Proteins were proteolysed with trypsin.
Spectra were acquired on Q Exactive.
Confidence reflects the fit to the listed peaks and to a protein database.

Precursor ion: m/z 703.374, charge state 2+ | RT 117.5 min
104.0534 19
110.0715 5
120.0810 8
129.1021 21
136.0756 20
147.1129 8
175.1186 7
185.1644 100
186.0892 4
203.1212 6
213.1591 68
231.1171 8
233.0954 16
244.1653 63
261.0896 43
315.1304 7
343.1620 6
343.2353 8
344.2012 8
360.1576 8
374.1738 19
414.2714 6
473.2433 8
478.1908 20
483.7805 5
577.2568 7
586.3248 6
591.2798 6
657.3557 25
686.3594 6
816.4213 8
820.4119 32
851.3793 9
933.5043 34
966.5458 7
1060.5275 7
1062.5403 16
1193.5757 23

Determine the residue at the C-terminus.
That is lysine (K).

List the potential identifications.
IVMELYANEVPK [99%]

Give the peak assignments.
185.1644 → a2
213.1591 → b2
244.1653 → y2
261.0896 → int. ME
933.5043 → y8
657.3557 → y6
1193.5757 → y10
129.1021 → y1-H2O
478.1908 → int. YANE
136.0756 → imm(Y)
374.1738 → int. MEL
104.0534 → imm(M)
1062.5403 → y9
233.0954 → int. ME-CO
147.1129 → y1
360.1576 → int. VME
231.1171 → int. VM
343.2353 → y3
344.2012 → b3
473.2433 → b4
315.1304 → int. ANE
203.1212 → int. VM-CO
586.3248 → b5
343.1620 → int. NEV
186.0892 → int. AN

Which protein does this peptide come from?
Peptidyl-prolyl cis-trans isomerase (SHCRBa_166_F02_R_150, A0A059Q1N9, Saccharum hybrid), residues 20 to 31 (other genes whose proteins hold it: 1).

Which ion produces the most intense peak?
The peak at m/z 185.1644 is assigned to a2, which represents the first 2 residues (IV), charge 1+, minus CO.

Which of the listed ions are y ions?
y1, y2, y3, y6, y8, y9 and y10.